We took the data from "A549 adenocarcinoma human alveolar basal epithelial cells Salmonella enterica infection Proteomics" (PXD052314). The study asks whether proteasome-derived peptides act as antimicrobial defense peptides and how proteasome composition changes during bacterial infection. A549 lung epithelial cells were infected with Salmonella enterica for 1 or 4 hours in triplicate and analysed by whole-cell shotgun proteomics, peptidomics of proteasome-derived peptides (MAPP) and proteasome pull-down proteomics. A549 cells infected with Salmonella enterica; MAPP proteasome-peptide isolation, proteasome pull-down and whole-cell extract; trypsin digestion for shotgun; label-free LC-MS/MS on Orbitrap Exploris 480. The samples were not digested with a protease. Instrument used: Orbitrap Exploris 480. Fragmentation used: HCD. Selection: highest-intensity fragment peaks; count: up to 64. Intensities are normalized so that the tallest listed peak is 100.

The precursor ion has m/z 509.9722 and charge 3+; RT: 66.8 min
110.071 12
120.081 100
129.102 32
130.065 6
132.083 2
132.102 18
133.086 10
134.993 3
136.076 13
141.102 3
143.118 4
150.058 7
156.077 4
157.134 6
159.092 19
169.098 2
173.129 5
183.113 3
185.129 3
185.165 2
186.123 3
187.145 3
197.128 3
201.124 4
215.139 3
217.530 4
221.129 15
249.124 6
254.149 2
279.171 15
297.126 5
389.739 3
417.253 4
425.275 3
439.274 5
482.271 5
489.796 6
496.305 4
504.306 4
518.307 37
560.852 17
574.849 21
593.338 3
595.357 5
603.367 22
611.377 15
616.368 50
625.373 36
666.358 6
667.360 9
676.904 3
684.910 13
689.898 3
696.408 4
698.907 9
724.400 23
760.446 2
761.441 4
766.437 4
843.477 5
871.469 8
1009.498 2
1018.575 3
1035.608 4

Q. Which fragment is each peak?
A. 132.102 = y1; 279.171 = y2; 389.739 = b7++; 439.274 = b8++; 489.796 = b9++; 1035.608 = b10; 518.307 = b10++; 574.849 = b11++; 625.373 = b12++; 698.907 = b13++; 496.305 = b4-NH3; 761.441 = b7-NH3; 1018.575 = b10-NH3; 616.368 = b12-H2O++; 689.898 = b13-H2O++; 141.102 = PA-CO internal; 169.098 = PA internal; 173.129 = TV-CO internal; 183.113 = TV-H2O internal; 187.145 = IT-CO internal; 197.128 = VP internal; 201.124 = TV internal; 215.139 = IT internal; 221.129 = TF-CO internal; 249.124 = TF internal; 120.081 = F immonium

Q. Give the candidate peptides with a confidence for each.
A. RRTVPPAVTGITFL [confident]

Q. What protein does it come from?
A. Fructose-bisphosphate aldolase A (ALDOA, P04075, Homo sapiens), residues 258 to 271.

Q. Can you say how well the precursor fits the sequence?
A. Theoretical m/z 509.9717; mass error +1.0 ppm.